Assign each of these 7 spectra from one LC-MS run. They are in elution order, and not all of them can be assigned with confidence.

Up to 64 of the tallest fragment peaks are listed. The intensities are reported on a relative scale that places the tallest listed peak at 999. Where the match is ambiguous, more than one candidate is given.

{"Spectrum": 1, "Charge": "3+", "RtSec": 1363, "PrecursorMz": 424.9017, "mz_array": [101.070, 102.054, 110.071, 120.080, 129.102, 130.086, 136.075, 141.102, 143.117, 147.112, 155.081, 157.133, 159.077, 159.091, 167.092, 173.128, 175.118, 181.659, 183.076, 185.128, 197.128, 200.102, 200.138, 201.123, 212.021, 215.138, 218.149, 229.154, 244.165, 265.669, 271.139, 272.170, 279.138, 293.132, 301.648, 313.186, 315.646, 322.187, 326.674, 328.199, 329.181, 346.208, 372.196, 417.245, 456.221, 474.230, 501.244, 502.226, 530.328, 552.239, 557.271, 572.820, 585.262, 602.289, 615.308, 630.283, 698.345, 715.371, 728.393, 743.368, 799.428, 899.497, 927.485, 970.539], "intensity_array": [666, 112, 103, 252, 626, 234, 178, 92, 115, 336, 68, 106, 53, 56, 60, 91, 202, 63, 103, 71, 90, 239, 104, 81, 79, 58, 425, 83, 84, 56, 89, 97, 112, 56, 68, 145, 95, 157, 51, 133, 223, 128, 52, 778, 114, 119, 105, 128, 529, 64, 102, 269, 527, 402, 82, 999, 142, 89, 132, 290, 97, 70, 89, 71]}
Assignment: [+57.0215]-ASREEILAQAK
Confidence in the match: medium, 70%
Fragment assignments: 101.070 (a(1)+), 102.054 (imm. E), 129.102 (y(1)-H2O+), 130.086 (y(1)-NH3+), 147.112 (y(1)+), 157.133 (internal-LA-CO), 185.128 (internal-LA), 200.102 (internal-AQ), 200.138 (y(2)-H2O+), 201.123 (y(2)-NH3+), 218.149 (y(2)+), 265.669 (y(5)++), 271.139 (internal-AQA), 313.186 (internal-LAQ), 315.646 (b(5)++), 328.199 (y(3)-H2O+), 329.181 (y(3)-NH3+), 346.208 (y(3)+), 372.196 (b(3)+), 417.245 (y(4)+), 501.244 (b(4)+), 502.226 (internal-SREE), 530.328 (y(5)+), 572.820 (y(10)++), 602.289 (a(5)+), 630.283 (b(5)+), 715.371 (a(6)+), 743.368 (b(6)+), 899.497 (a(8)+), 927.485 (b(8)+)

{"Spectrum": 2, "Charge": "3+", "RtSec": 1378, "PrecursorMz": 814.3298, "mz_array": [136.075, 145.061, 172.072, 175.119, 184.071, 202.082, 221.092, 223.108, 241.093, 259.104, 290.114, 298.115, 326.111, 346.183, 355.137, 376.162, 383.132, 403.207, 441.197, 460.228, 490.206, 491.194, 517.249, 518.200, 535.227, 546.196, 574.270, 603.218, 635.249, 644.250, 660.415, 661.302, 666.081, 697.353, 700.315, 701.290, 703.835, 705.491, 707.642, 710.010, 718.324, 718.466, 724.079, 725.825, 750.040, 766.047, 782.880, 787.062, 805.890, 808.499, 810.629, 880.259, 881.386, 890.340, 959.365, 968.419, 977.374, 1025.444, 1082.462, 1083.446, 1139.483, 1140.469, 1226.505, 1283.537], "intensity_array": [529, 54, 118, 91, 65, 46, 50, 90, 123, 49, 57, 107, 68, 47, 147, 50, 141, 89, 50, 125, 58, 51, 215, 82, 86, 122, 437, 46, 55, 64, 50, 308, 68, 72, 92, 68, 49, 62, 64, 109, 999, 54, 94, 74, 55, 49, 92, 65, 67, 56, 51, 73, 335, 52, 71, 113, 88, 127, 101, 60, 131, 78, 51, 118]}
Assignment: [+57.0215]-GGGGGGYGSGGSSYGSGGGSYGSGGGGGGGR
Confidence in the match: very low, 25%
Fragment assignments: 136.075 (imm. Y), 145.061 (internal-GS), 172.072 (b(2)+), 175.119 (y(1)+), 184.071 (internal-GSG-H2O), 202.082 (internal-GSG), 221.092 (internal-GY), 259.104 (internal-GSGG), 346.183 (y(4)+), 403.207 (y(5)+), 441.197 (y(11)++), 460.228 (y(6)+), 517.249 (y(7)+), 574.270 (y(8)+), 661.302 (y(9)+), 700.315 (y(10)-H2O+), 701.290 (y(10)-NH3+), 718.324 (y(10)+), 881.386 (y(11)+), 890.340 (b(12)-H2O+), 968.419 (y(12)+), 977.374 (b(13)-H2O+), 1025.444 (y(13)+), 1082.462 (y(14)+), 1139.483 (y(15)+), 1226.505 (y(16)+), 1283.537 (y(17)+)

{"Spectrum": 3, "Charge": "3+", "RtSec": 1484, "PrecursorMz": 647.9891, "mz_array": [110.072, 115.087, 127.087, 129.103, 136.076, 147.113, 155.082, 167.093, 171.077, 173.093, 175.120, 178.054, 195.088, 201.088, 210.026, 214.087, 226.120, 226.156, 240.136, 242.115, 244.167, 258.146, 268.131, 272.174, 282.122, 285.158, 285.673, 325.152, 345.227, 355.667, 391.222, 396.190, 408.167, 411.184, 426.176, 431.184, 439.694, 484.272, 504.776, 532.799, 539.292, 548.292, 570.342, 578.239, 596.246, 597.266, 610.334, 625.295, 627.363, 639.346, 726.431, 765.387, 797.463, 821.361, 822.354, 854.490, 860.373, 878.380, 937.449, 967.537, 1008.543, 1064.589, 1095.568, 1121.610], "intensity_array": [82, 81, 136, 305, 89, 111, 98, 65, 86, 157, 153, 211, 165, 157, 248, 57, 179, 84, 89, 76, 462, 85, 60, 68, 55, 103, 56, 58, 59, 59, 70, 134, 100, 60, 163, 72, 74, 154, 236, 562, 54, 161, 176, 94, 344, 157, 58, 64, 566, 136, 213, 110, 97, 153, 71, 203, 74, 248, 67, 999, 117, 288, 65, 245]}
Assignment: GHSGSP[+15.9949]GPQGPP[+15.9949]GAVGPQGLR
Confidence in the match: medium, 75%
Fragment assignments: 110.072 (imm. H), 127.087 (internal-GP-CO), 155.082 (internal-GP), 167.093 (a(2)+), 171.077 (internal-P[+15.9949]G), 173.093 (internal-SP[+15.9949]-CO), 175.120 (y(1)+), 195.088 (b(2)+), 201.088 (internal-SP[+15.9949]), 226.120 (internal-PQ), 242.115 (internal-P[+15.9949]GA), 268.131 (internal-P[+15.9949]GP), 282.122 (b(3)+), 285.158 (internal-GAVG), 285.673 (y(5)++), 325.152 (internal-GPP[+15.9949]G), 345.227 (y(3)+), 396.190 (internal-P[+15.9949]GPQ), 408.167 (b(5)-H2O+), 411.184 (b(9)++), 426.176 (b(5)+), 431.184 (b(10)-NH3++), 439.694 (b(10)++), 484.272 (y(10)++), 532.799 (y(11)++), 570.342 (y(5)+), 578.239 (b(7)-H2O+), 596.246 (b(7)+), 610.334 (y(6)-NH3+), 627.363 (y(6)+), 726.431 (y(7)+), 797.463 (y(8)+), 821.361 (b(9)+), 854.490 (y(9)+), 860.373 (b(10)-H2O+), 878.380 (b(10)+), 967.537 (y(10)+), 1064.589 (y(11)+), 1121.610 (y(12)+)

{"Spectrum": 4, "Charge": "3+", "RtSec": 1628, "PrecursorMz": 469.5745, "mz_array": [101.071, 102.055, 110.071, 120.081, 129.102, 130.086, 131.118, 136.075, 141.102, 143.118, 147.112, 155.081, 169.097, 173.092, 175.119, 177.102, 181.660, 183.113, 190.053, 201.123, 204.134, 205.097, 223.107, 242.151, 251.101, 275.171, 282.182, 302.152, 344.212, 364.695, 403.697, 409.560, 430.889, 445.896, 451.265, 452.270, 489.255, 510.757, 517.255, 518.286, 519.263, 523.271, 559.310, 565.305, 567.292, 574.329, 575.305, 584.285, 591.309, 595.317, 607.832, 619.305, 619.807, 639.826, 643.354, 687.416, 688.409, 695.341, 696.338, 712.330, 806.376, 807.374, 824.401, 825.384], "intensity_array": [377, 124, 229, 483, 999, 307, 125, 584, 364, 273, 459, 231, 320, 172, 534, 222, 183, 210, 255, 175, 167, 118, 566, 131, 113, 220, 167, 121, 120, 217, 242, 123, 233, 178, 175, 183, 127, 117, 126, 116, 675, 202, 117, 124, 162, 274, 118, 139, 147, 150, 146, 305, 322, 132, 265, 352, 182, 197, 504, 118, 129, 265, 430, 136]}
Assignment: APGFAQM[+15.9949]LKD[+57.0215]GAK
Confidence in the match: very low, 30%
Alternative assignments: [+57.0215]-APGFAQM[+15.9949]LKDGAK, very low, 25%; APGFAQM[+15.9949]LK[+57.0215]DGAK, very low, 15%
Localization is not certain.
Fragment assignments (top candidate): 101.071 (imm. Q), 120.081 (imm. F), 129.102 (y(1)-H2O+), 130.086 (y(1)-NH3+), 141.102 (a(2)+), 147.112 (y(1)+), 169.097 (b(2)+), 201.123 (y(2)-NH3+), 275.171 (y(3)+), 445.896 (y(12)+++), 575.305 (y(5)+), 591.309 (y(10)++), 619.807 (y(11)++), 688.409 (y(6)+)

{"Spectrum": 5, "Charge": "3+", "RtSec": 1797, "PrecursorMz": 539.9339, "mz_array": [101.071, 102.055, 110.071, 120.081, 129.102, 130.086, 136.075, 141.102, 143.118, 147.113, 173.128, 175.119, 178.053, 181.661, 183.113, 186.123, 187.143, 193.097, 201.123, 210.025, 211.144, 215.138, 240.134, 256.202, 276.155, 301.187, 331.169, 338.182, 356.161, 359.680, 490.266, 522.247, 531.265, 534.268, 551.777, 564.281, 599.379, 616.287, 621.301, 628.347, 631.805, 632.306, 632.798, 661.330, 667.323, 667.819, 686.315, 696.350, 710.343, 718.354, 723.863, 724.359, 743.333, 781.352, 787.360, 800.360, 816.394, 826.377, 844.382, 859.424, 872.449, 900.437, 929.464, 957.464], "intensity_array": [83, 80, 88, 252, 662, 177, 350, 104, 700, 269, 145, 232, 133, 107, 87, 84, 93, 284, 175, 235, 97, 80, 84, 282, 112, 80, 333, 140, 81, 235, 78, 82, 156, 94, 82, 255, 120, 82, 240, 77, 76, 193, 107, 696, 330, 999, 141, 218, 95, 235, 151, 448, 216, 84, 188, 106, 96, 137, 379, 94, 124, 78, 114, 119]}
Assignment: [+57.0215]-LGERDDTIPPEYR
Confidence in the match: very low, 20%
Alternative assignments: LGERDD[+57.0215]TIPPEYR, very low, 15%; LGE[+57.0215]RDDTIPPEYR, very low, 15%; LGERD[+57.0215]DTIPPEYR, very low, 15%
Localization is not certain.
Fragment assignments (top candidate): 102.055 (imm. E), 136.075 (imm. Y), 143.118 (a(1)+), 175.119 (y(1)+), 331.169 (y(5)++), 338.182 (y(2)+), 564.281 (y(4)+), 631.805 (b(11)-H2O++), 661.330 (y(5)+), 743.333 (b(6)+), 826.377 (b(7)-H2O+), 844.382 (b(7)+), 929.464 (a(8)+), 957.464 (b(8)+)

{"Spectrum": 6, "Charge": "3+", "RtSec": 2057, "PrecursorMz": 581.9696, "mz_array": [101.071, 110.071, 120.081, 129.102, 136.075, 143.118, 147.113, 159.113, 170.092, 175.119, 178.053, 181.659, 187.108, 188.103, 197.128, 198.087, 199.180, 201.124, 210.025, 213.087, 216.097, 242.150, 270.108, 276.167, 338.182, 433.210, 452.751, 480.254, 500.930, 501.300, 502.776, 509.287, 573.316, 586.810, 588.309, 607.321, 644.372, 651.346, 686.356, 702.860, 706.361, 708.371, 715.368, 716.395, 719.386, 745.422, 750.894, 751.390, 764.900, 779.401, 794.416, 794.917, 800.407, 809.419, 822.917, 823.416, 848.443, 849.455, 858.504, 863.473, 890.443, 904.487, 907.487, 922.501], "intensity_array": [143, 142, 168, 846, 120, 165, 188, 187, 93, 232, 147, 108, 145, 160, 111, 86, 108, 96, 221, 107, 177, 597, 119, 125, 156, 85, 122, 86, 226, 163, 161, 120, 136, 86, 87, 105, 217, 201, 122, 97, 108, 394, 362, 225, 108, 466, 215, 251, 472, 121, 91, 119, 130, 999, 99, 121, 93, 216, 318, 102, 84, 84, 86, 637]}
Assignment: VSGPDLD[+57.0215]M[+15.9949]NLKGPSLK
Confidence in the match: very low, 25%
Alternative assignments: VSGPDLDM[+15.9949]NLK[+57.0215]GPSLK, very low, 10%
Localization is not certain.
Fragment assignments (top candidate): 129.102 (y(1)-H2O+), 147.113 (y(1)+), 159.113 (a(2)+), 187.108 (b(2)+), 242.150 (y(5)-H2O++), 500.930 (y(13)+++), 501.300 (y(5)+), 588.309 (y(10)++), 750.894 (y(13)++), 751.390 (y(13)++ isotope), 779.401 (y(14)++), 822.917 (y(15)++), 823.416 (y(15)++ isotope)

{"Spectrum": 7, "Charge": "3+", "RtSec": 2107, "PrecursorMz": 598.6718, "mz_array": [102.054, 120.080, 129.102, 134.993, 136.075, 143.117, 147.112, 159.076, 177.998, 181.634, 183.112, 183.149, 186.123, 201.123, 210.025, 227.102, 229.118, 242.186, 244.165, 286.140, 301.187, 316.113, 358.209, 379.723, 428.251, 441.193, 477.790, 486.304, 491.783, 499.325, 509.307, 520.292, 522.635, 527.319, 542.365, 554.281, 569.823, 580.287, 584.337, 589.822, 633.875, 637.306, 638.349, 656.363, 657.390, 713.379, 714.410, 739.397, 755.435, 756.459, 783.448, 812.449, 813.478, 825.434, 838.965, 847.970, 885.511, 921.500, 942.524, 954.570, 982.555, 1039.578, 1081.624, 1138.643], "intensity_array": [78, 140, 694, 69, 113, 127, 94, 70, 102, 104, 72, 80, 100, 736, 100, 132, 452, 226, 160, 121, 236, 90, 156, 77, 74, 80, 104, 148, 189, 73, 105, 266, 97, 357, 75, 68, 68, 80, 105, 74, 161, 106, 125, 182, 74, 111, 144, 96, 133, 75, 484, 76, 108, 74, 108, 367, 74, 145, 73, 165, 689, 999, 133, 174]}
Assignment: VEGEIKVPEVD[+57.0215]IKGPK
Confidence in the match: very low, 30%
Alternative assignments: VEGEIKVPEVDIK[+57.0215]GPK, very low, 20%; VEGEIKVPE[+57.0215]VDIKGPK, very low, 20%
Localization is not certain.
Fragment assignments (top candidate): 102.054 (imm. E), 129.102 (y(1)-H2O+), 147.112 (y(1)+), 186.123 (internal-KG), 201.123 (a(2)+), 227.102 (internal-PE), 229.118 (b(2)+), 242.186 (internal-IK), 244.165 (y(2)+), 286.140 (b(3)+), 301.187 (y(3)+), 316.113 (internal-EGE), 428.251 (internal-GEIK), 520.292 (y(9)++), 522.635 (y(14)+++), 542.365 (y(5)+), 569.823 (y(10)++), 633.875 (y(11)++), 638.349 (b(6)-H2O+), 656.363 (b(6)+), 714.410 (y(6)+), 739.397 (internal-PEVD[+57.0215]IK), 755.435 (b(7)+), 783.448 (y(14)++), 813.478 (y(7)+), 838.965 (y(15)-H2O++), 847.970 (y(15)++), 942.524 (y(8)+), 1039.578 (y(9)+), 1138.643 (y(10)+)

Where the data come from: Origin (species): Mus musculus. Experimental condition: material: keratinocytes; genotype: Cre-inducible TurboID-MAP3K1 transgenic. The sample was digested using trypsin. Data were collected with HCD fragmentation on Orbitrap Eclipse.